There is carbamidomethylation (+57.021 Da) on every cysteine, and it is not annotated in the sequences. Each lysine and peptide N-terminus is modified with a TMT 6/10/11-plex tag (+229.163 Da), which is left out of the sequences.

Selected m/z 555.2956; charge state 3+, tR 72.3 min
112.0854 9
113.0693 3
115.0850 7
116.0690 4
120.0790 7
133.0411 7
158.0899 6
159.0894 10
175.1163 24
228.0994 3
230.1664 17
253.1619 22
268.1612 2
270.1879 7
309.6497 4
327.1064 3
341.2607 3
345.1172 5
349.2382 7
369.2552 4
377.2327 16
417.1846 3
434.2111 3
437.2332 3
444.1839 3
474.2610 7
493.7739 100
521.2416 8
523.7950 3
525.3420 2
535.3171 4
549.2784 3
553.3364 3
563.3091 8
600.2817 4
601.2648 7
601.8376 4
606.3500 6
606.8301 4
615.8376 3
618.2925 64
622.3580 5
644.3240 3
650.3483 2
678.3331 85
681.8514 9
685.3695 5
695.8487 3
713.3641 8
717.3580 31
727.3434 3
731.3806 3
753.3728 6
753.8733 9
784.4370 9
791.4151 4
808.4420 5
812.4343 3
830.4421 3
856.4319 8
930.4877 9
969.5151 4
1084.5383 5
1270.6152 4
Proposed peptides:
#1 FWDLRVPSCVR [confident, 99%]
Share of listed intensity explained: 80%
Taxon: Mus musculus
Precursor neutral mass: 1662.865 Da
What each peak is:
- imm(R-17), 112.0854
- imm(F), 120.0790
- imm(C(cam)), 133.0411
- y1-17, 158.0899
- imm(W), 159.0894
- y1, 175.1163
- intact tag, 230.1664
- int. LR, 270.1879
- y5(2+), 309.6497
- int. PSC-18, 327.1064
- int. PSC, 345.1172
- a1, 349.2382
- int. LRV, 369.2552
- b1, 377.2327
- y3-17, 417.1846
- y3, 434.2111
- y7(2+), 437.2332
- int. VPSC, 444.1839
- b5(2+), 474.2610
- y8(2+), 493.7739
- y4, 521.2416
- b6(2+), 523.7950
- a2, 535.3171
- b2, 563.3091
- y5-18, 600.2817
- y5-17, 601.2648
- b8-18(2+), 606.8301
- b8(2+), 615.8376
- y5, 618.2925
- y10(2+), 644.3240
- b3, 678.3331
- b9(2+), 695.8487
- y6, 717.3580
- b4, 791.4151
- y7-17, 856.4319
- b5-17, 930.4877
- y8-17, 969.5151
- y9-17, 1084.5383
- y10-17, 1270.6152

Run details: The sample was prepared from Mus musculus. Cleavage enzyme: trypsin. Instrument = Orbitrap Exploris 240; fragmentation = HCD.